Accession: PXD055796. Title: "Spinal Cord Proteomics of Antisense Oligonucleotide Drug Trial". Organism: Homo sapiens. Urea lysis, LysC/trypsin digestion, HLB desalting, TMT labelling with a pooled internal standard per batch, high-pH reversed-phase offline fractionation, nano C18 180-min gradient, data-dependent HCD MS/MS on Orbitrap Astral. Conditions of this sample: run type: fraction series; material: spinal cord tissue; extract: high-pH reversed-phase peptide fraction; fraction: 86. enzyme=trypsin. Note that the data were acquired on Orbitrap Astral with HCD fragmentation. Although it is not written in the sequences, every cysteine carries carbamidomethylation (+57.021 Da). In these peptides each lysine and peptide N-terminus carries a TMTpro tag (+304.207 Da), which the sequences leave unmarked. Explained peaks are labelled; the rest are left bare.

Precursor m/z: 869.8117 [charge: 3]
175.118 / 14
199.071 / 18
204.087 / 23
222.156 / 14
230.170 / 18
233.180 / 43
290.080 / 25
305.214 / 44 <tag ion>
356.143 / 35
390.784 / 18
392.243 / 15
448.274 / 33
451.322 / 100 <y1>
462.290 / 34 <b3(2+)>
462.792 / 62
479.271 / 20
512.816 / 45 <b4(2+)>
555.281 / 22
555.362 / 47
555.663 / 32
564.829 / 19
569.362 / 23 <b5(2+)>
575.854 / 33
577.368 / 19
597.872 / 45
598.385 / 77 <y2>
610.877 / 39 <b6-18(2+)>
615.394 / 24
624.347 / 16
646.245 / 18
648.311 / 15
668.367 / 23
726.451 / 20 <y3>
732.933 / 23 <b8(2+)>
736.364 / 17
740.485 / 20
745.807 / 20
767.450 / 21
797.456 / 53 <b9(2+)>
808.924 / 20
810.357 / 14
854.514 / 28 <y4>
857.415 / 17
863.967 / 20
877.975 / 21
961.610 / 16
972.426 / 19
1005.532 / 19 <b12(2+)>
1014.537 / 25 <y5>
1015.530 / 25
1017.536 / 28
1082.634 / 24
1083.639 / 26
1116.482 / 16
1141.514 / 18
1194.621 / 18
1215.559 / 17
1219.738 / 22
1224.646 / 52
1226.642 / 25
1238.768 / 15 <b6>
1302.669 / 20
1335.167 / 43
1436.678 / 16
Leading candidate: KADTLTPEECQQFK (0.99)
Chemical formula: C96[13C]21H190N22[15N]6O35S; Precursor mass error: -2.4 ppm; Intensity explained: 31%; Cleavages seen: 10 of 13; From protein: Septin-7 (SEPTIN7, Q16181); Protein positions: 195-208; Cleavage: one end was not made by the enzyme; Order not fixed by the main ion series: K1-D3, P7-E8